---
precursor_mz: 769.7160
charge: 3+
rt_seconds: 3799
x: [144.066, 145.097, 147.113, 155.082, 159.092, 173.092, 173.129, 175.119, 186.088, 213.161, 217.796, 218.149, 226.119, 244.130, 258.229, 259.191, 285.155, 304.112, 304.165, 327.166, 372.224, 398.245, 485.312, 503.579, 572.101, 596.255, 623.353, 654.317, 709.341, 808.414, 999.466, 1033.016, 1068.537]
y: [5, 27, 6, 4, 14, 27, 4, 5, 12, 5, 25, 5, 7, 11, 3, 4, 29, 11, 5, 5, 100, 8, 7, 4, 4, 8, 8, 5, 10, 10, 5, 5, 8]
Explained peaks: y1 +K = 147.11, y2 +A = 218.15, y5 +C(+57.02)SM = 596.26, y6 +L = 709.34, y7 +V = 808.41, b2 +TA = 173.09, b3 +A = 244.13, b2-H2O = 155.08, b3-H2O = 226.12, b4-H2O = 327.17, a2 = 145.10
Plausible peptides:
- TAATALQEEREDAIVLC(+57.02)SMAK, 90%
Modified residues: carbamidomethylation on C17; Molecular formula: C95H163N27O35S2; Calculated mass: 2306.1246 Da; Backbone bonds with an ion: 7 of 20; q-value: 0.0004; Source protein: Isobutyryl-CoA dehydrogenase, mitochondrial (ACAD8, Q0NXR6); Position in protein: 336-356; Neutral mass: 2306.126 Da; Residues whose order the peaks leave open: T1-A2, T4-I14, C17-M19

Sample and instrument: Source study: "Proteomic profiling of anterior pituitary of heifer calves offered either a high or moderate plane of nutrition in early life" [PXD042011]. Organism(s): Bos taurus. Conditions of this sample: material: anterior pituitary; time: 21 weeks of age. For digestion, trypsin was used. Run on Q Exactive HF, fragmented with HCD.